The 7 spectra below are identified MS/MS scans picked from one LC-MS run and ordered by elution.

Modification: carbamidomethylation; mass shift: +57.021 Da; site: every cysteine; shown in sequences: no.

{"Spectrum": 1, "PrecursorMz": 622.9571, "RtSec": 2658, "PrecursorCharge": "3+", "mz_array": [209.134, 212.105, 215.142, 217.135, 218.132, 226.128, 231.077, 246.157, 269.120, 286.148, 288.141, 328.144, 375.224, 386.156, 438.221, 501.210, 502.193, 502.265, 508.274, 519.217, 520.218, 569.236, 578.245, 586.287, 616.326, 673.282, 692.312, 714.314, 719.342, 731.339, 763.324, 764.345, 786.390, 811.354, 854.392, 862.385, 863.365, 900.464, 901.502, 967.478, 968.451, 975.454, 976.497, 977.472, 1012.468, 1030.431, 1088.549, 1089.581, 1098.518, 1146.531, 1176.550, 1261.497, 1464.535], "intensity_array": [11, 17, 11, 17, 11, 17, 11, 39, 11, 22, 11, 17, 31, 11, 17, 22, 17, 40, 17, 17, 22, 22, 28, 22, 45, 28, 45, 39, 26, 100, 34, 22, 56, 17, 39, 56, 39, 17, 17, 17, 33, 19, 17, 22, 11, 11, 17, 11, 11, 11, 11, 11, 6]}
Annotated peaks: 246.157 (y2 +AR) | 578.245 (y5 +CGD) | 854.392 (y7 +YI) | 967.478 (y8 +I) | 692.312 (b6) | 763.324 (b7 +A) | 1176.550 (b10 +HIY) | 811.354 (b14 2+)
Candidate sequences:
1. [Gln->pyro-Glu]-QIHTDNAHIYICGDAR (0.90)
Elemental formula: C79H119N25O26S; Order not shown by the fragments: Q1-N6, C12-D14, A15-R16

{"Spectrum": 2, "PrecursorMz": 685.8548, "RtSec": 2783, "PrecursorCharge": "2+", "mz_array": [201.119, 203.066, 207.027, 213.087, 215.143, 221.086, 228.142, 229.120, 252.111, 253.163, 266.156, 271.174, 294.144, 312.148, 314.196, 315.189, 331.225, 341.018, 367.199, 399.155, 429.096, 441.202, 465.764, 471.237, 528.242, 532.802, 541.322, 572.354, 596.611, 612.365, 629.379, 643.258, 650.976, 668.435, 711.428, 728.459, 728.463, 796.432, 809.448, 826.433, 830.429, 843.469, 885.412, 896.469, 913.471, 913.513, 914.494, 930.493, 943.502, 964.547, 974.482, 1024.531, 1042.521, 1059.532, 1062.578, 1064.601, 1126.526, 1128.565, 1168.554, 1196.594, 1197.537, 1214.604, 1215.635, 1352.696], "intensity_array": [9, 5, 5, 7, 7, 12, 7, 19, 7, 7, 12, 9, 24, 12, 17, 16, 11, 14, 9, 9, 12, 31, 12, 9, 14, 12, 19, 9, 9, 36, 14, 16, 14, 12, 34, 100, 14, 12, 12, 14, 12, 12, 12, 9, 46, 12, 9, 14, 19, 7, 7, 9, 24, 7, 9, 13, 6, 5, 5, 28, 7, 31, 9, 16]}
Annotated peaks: 331.225 (y2 +RR) | 629.379 (y5 +ANL) | 728.459 (y6 +V) | 843.469 (y7 +D) | 930.493 (y8 +S) | 465.764 (y8 2+) | 213.087 (b2 +[Gln->pyro-Glu]-QT) | 441.202 (b4 +VE) | 643.258 (b6 +SD) | 1196.594 (b11) | 314.196 (y2-NH3) | 541.322 (y4-NH3) | 612.365 (y5-NH3) | 711.428 (y6-NH3) | 913.471 (y8-NH3) | 1042.521 (y9-NH3) | 294.144 (b3-H2O) | 203.066 (internal-SD) | 229.120 (internal-VE)
Candidate sequences:
1. [Gln->pyro-Glu]-QTVESDVANLRR (0.99)
Elemental formula: C56H95N19O21; Order not shown by the fragments: Q1-T2, V3-E4, A8-L10

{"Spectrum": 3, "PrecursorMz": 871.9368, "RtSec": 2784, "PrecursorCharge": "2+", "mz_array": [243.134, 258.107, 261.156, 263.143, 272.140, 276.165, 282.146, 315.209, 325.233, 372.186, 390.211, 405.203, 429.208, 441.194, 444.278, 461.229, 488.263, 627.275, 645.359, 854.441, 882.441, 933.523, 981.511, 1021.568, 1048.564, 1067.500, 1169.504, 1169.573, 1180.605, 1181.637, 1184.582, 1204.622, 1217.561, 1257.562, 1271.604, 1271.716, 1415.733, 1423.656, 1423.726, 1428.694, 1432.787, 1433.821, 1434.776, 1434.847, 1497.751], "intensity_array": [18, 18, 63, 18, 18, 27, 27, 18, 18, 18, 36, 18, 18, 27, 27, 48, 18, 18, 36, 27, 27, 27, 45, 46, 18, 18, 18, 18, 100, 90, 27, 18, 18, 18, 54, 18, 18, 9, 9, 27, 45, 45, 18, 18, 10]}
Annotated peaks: 261.156 (y3 +GGK) | 461.229 (y5 +AE) | 645.359 (y7 +AI) | 1184.582 (y12) | 1271.604 (y13 +S) | 1169.573 (b11) | 372.186 (y4-H2O) | 258.107 (internal-AEG)
Candidate sequences:
1. LAWTSHDSTVAIAEGGK (0.90)
Elemental formula: C76H119N21O26; Order not shown by the fragments: L1-T4, H6-V10, A13-E14, G15-K17

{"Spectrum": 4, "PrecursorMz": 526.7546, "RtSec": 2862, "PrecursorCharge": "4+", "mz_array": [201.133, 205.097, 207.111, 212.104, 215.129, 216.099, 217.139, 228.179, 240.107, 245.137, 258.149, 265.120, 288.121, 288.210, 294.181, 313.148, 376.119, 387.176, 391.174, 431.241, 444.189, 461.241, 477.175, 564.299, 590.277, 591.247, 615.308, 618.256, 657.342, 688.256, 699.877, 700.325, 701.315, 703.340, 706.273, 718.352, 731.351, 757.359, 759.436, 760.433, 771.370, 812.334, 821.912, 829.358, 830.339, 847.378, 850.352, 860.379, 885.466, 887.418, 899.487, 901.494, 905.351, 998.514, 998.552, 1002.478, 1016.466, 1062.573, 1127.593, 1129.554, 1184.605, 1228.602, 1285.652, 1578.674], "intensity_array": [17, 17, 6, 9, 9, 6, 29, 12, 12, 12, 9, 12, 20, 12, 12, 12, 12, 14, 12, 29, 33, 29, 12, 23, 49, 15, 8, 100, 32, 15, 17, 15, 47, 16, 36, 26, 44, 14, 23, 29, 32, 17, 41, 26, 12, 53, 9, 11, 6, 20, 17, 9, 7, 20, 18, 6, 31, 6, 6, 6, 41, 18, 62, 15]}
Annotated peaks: 294.181 (y2 +FK) | 431.241 (y3 +H) | 657.342 (y5 +PE) | 771.370 (y6 +N) | 899.487 (y7 +K) | 998.552 (y8 +V) | 1127.593 (y9 +E) | 564.299 (y9 2+) | 1184.605 (y10 +G) | 1285.652 (y11 +T) | 699.877 (y12 2+ +I) | 821.912 (y14 2+ +ED) | 887.418 (y15 2+ +M) | 591.247 (b6) | 706.273 (b7 +D) | 212.104 (b3-H2O) | 313.148 (b4-H2O) | 444.189 (b5-H2O) | 688.256 (b7-H2O) | 288.121 (internal-TGE) | 376.119 (internal-MED)
Candidate sequences:
1. ASATMEDITGEVKNPEHFK (0.99)
Elemental formula: C90H142N24O32S; Order not shown by the fragments: A1-T4, P15-E16, F18-K19

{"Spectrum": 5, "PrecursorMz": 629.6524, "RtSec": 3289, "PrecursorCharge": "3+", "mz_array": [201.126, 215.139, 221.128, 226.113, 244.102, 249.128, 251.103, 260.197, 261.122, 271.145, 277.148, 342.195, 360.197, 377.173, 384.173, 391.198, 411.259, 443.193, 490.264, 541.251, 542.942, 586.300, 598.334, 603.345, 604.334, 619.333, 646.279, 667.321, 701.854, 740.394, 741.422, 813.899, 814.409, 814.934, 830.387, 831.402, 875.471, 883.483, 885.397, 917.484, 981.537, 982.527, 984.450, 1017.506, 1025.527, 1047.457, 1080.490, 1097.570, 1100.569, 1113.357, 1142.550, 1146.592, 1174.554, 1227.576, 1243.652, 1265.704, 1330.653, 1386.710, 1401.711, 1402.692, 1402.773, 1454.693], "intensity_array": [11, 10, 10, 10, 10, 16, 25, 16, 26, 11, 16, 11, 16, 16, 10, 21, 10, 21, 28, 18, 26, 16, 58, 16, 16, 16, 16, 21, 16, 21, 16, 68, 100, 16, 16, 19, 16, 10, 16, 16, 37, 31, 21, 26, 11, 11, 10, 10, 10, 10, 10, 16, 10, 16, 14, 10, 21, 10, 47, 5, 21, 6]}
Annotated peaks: 391.198 (y3 +SER) | 490.264 (y4 +V) | 603.345 (y5 +I) | 740.394 (y6 +H) | 981.537 (y8 +QL) | 1243.652 (y10 +FD) | 1330.653 (y11 +S) | 1401.711 (y12 +A) | 542.942 (y14 3+ +PQ) | 261.122 (b2 +IM[Oxidation])
Candidate sequences:
1. IM[Oxidation]PQASFDQLHIVSER (0.99)
Elemental formula: C82H131N23O26S; Order not shown by the fragments: I1-M2, P3-Q4, F7-D8, Q9-L10, S14-R16

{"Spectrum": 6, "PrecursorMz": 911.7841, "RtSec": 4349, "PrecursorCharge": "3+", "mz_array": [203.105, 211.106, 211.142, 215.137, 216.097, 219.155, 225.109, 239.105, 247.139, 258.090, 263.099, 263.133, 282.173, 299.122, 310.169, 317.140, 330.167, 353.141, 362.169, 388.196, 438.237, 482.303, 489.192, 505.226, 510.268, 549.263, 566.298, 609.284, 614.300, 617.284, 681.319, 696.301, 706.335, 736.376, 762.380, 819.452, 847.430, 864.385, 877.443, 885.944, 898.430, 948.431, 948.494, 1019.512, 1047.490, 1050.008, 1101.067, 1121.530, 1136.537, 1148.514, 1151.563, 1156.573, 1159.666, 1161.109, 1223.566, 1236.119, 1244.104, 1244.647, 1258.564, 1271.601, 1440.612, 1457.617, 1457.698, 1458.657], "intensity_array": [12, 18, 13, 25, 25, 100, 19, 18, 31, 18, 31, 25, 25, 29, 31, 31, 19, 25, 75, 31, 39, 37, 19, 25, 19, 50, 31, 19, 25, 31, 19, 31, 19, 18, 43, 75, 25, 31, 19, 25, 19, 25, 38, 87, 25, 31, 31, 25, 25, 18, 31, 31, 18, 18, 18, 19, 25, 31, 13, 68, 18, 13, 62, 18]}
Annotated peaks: 438.237 (y3 +QYK) | 566.298 (y4 +Q) | 819.452 (y7 +GPV) | 948.494 (y8 +E) | 1019.512 (y9 +A) | 510.268 (y9 2+) | 1156.573 (y10 +H) | 1271.601 (y11 +D) | 1457.698 (y12 +W) | 885.944 (y15 2+ +TIV) | 1244.104 (y22 2+) | 362.169 (b3 +VFD) | 211.106 (y3-NH3 2+) | 549.263 (y4-NH3) | 877.443 (y15-NH3 2+) | 617.284 (b6-H2O) | 1047.490 (b10-NH3)
Candidate sequences:
1. VFDATTNTLTIVWDHAEGPVQQYK (0.90)
Elemental formula: C124H185N31O39; Order not shown by the fragments: V1-F2, A4-L9, T10-V12, G18-V20, Q22-K24

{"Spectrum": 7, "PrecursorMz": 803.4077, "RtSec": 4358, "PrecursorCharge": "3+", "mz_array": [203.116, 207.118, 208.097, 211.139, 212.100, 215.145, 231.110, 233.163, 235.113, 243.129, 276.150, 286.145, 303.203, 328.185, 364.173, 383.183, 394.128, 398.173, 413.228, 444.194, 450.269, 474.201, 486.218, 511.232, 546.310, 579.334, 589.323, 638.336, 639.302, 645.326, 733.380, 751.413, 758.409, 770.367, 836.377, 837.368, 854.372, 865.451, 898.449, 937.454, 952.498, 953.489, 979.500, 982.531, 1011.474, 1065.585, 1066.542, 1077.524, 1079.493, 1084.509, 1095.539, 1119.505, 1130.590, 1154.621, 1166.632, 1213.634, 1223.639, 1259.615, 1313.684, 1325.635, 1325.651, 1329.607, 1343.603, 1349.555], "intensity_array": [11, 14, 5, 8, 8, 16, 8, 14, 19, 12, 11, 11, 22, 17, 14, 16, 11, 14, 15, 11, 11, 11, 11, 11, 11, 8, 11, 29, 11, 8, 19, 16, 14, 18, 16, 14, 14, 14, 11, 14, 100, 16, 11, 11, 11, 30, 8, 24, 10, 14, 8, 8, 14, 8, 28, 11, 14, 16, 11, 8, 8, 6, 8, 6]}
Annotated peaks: 303.203 (y3 +GVK) | 450.269 (y4 +F) | 638.336 (y6 +GM) | 751.413 (y7 +L) | 865.451 (y8 +N) | 952.498 (y9 +S) | 1065.585 (y10 +I) | 1166.632 (y11 +T) | 1313.684 (y12 +F) | 937.454 (b8) | 1095.539 (b10 +GT) | 1077.524 (b10-H2O) | 1325.635 (b12-H2O) | 511.232 (internal-PHEF)
Candidate sequences:
1. LQPHEFQGGTFTISNLGMFGVK (0.90)
Elemental formula: C110H166N28O31S; Order not shown by the fragments: L1-G8, G9-T10, G17-M18, G20-K22

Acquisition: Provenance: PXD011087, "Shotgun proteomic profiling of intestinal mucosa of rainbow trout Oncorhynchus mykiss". Origin (species): Oncorhynchus mykiss. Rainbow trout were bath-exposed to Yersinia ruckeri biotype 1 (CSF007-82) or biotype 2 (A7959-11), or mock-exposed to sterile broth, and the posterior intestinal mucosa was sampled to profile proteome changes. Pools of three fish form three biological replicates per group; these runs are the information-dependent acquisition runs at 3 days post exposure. Recorded for this sample: material: posterior intestinal mucosa; treatment: Yersinia ruckeri biotype 1 (CSF007-82) bath exposure; time: 3 days post exposure; extract: FASP tryptic digest. The digest was prepared with trypsin. Spectrometer: TripleTOF 5600.